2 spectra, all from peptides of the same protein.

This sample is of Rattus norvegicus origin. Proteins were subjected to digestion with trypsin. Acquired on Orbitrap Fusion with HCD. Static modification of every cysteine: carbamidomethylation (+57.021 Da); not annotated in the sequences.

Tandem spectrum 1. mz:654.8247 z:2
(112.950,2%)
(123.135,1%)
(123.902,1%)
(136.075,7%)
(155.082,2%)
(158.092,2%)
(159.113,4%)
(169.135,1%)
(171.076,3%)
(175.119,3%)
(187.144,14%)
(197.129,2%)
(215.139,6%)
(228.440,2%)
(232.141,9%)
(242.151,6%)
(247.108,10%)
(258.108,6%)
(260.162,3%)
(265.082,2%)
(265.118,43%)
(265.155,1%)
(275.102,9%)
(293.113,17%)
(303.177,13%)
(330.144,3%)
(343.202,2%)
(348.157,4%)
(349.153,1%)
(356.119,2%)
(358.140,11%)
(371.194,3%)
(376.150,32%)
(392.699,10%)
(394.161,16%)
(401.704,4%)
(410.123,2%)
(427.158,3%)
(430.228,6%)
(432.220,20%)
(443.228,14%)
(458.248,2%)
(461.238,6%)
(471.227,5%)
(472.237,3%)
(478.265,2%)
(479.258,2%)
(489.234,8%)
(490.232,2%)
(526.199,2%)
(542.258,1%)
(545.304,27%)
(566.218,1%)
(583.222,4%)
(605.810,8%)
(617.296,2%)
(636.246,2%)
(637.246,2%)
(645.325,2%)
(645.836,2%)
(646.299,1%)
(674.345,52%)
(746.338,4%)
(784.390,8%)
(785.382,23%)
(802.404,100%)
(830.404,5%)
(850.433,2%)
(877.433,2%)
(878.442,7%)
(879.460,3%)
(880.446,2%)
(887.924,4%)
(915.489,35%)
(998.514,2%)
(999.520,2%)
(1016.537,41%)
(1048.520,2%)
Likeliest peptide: EYTIQEIEAGR (0.99)
Peaks accounted for: y7+ 802.404, y6+ 674.345, a2+ 265.118, y9+ 1016.537, y8+ 915.489, b3-H2O+ 376.150, y5+ 545.304, y7-NH3+ 785.382, y4+ 432.220, b2+ 293.113, b3+ 394.161, int TI-CO 187.144, y3+ 303.177, y7-H2O++ 392.699, y2+ 232.141, b2-H2O+ 275.102, b4-H2O+ 489.234, y7-H2O+ 784.390, imm Y 136.075, int TI 215.139, int QE 258.108, int IQ 242.151, b6-H2O+ 746.338, y7++ 401.704, y1+ 175.119, int IQE 371.194, int TIQE 472.237, y8++ 458.248, y1-NH3+ 158.092, b7+ 877.433, b5-H2O+ 617.296, int TI-H2O 197.129

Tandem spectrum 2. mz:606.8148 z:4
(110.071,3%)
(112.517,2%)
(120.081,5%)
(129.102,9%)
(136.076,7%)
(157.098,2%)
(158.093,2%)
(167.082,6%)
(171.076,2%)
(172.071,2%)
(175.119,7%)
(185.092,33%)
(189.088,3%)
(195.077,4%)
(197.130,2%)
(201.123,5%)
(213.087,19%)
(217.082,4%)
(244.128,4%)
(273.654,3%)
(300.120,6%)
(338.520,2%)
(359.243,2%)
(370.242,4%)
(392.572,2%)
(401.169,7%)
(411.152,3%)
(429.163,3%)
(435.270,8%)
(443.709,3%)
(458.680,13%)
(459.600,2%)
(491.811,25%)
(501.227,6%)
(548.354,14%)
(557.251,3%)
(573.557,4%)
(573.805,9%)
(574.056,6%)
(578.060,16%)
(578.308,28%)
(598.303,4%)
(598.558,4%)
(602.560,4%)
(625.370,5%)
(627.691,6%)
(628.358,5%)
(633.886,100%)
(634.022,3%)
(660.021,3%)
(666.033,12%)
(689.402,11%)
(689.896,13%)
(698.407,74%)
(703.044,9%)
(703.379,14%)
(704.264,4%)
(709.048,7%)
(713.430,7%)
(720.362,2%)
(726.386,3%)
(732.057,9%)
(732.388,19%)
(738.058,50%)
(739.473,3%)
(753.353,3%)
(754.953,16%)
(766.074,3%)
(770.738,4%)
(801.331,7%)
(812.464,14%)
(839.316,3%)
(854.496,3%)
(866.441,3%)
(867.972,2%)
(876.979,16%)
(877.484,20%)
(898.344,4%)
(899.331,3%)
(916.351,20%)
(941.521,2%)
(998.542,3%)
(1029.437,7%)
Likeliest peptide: DPSEDKEDIEGNLLRPTGVALR (0.99)
Peaks accounted for: y12++ 633.886, y13++ 698.407, y20+++ 738.058, a2+ 185.092, y21++++ isotope 578.308, y9++ 491.811, b8+ 916.351, y16++ isotope 877.484, b2+ 213.087, y16++ 876.979, y14++ 754.953, y21++++ 578.060, y15++ 812.464, y10++ 548.354, y13-NH3++ 689.896, b8++ 458.680, y18+++ 666.033, y13-H2O++ 689.402, int GV-CO 129.102, y8++ 435.270, y19+++ 709.048, b7+ 801.331, y1+ 175.119, y7+ 713.430, b9+ 1029.437, b7++ 401.169, y17+++ 627.691, b3+ 300.120, y12-NH3++ 625.370, b2-H2O+ 195.077, precursor-NH3++++ 602.560, int SE 217.082, int DK 244.128, b8-H2O+ 898.344, int SE-CO 189.088, b4+ 429.163, b4-H2O+ 411.152, b8-NH3+ 899.331, y18++ 998.542, y16-H2O++ 867.972, y1-NH3+ 158.093, y3+ 359.243, int GN 172.071, int GV 157.098

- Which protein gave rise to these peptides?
  Dysferlin (Dysf, A0A0G2K7B6).